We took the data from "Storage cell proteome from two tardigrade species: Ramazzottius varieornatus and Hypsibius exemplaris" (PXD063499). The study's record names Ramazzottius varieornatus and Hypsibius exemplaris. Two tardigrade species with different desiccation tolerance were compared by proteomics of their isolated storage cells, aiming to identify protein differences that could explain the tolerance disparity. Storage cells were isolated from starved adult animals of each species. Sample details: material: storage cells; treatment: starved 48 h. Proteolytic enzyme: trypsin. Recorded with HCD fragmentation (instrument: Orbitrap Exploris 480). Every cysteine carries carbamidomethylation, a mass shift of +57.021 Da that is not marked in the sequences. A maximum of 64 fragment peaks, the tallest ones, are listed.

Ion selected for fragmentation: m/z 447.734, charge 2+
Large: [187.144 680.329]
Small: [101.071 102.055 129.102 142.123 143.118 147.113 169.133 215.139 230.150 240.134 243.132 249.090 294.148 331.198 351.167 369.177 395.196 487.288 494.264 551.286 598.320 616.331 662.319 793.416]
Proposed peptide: TIEGVTM[+15.9949]K, probability 0.99
PTMs: oxidation on M7
Molecular formula: C37H67N9O14S
Monoisotopic mass: 893.4528 Da
Backbone bonds with an ion: 7 of 7
From protein: Secretory-abundant heat soluble protein 2 (SAHS2, J7MAN2)
Species: Ramazzottius varieornatus
Measured neutral mass: 893.453 Da
Peptide ends: one end was not made by the enzyme
Assignments:
147.113 → y_1 +K
294.148 → y_2 +M[+15.9949]
395.196 → y_3 +T
494.264 → y_4 +V
551.286 → y_5 +G
680.329 → y_6 +E
793.416 → y_7 +I
215.139 → b_2 +TI
129.102 → y_1-H2O
230.150 → y_2-CH4SO
331.198 → y_3-CH4SO
487.288 → y_5-CH4SO
616.331 → y_6-CH4SO
662.319 → y_6-H2O
187.144 → a_2
243.132 → int. IE
249.090 → int. TM[+15.9949]
102.055 → imm E